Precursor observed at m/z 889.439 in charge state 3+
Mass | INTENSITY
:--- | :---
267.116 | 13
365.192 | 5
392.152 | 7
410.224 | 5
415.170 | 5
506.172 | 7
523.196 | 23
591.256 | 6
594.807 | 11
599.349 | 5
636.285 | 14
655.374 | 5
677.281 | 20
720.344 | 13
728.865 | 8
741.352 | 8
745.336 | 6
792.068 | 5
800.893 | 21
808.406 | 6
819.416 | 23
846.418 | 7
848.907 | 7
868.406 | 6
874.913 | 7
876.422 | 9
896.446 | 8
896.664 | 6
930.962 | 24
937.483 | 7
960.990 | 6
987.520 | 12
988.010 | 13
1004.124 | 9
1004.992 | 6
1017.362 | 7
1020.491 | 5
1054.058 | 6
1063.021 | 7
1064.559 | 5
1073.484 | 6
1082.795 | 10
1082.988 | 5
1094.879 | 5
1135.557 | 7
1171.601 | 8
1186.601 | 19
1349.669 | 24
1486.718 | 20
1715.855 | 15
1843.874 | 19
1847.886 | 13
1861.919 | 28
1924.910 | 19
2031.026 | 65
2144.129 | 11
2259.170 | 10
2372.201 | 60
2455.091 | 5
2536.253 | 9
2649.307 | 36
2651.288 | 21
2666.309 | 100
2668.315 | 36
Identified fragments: 720.344 (y6), 819.416 (y7), 1186.601 (y11), 1349.669 (y12), 1486.718 (y13), 800.893 (y14(2+)), 930.962 (y16(2+)), 987.520 (y17(2+)), 2031.026 (y18), 2144.129 (y19), 2372.201 (y21), 523.196 (b4), 636.285 (b5), 846.418 (b14(2+)), 874.913 (b15(2+)), 1847.886 (b16), 848.907 (y15-NH3(2+)), 1843.874 (y16-NH3), 506.172 (b4-NH3), 267.116 (a2), 2666.309 (precursor), 365.192 (int(INH)), 415.170 (int(NHY))
Best hit: MYNNLGLFINHYPNGVVTVNC(+57.02)AR
Chance of being right: 0.99
Close rivals: -
Chemical formula: C118H180N34O33S2
Intensity explained: 55%
Bonds covered: 13 of 22
Source protein: Periostin (POSTN, Q15063)
Protein's organism: Homo sapiens
Termini: one end was not made by the enzyme
Order taken from the database: M1-Y2, F8-I9, P13-N14, T18-R23

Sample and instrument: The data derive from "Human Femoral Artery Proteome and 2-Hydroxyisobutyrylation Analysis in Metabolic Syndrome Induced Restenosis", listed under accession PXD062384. Source organism: Homo sapiens. Protease: trypsin. The measurements were made on timsTOF Pro. Processing: isotope clusters collapsed and converted to charge 1; other peaks left as measured.